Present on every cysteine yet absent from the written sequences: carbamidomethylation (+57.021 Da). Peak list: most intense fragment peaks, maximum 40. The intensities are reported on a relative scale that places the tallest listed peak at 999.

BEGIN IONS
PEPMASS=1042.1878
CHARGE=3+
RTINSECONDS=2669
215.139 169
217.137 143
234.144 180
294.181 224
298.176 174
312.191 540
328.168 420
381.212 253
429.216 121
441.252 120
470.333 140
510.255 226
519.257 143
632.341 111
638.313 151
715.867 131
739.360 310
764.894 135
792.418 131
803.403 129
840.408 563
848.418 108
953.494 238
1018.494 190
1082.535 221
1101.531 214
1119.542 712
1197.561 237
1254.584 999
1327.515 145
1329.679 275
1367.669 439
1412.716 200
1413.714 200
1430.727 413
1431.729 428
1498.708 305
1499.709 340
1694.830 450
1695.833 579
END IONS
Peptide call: KAGFDLGNSQTPITPVMIGDEITTQEFSK (99%)
Mods: none; Mass error: -0.6 ppm; Intensity explained: 93%; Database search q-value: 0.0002; Taxon: Coprothermobacter proteolyticus; Precursor neutral mass: 3123.542 Da
What each peak is:
- IT internal, 215.139
- y2+, 234.144
- TPI-H2O internal, 294.181
- TPV internal, 298.176
- TPI internal, 312.191
- PVM internal, 328.168
- y3+, 381.212
- TPVM internal, 429.216
- PVMI internal, 441.252
- y4+, 510.255
- b5+, 519.257
- b6+, 632.341
- y5+, 638.313
- b14++, 715.867
- y6+, 739.360
- b8+, 803.403
- y7+, 840.408
- y8+, 953.494
- b10+, 1018.494
- y9+, 1082.535
- b11-H2O+, 1101.531
- b11+, 1119.542
- y10+, 1197.561
- y11+, 1254.584
- b13+, 1329.679
- y12+, 1367.669
- b14-H2O+, 1412.716
- b14-H2O+ M+1, 1413.714
- b14+, 1430.727
- b14+ M+1, 1431.729
- y13+, 1498.708
- y13+ M+1, 1499.709
- y15+, 1694.830
- y15+ M+1, 1695.833

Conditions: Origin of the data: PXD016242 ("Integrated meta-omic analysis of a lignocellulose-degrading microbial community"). The peptides result from digestion with trypsin. Data were collected with HCD fragmentation on Q Exactive.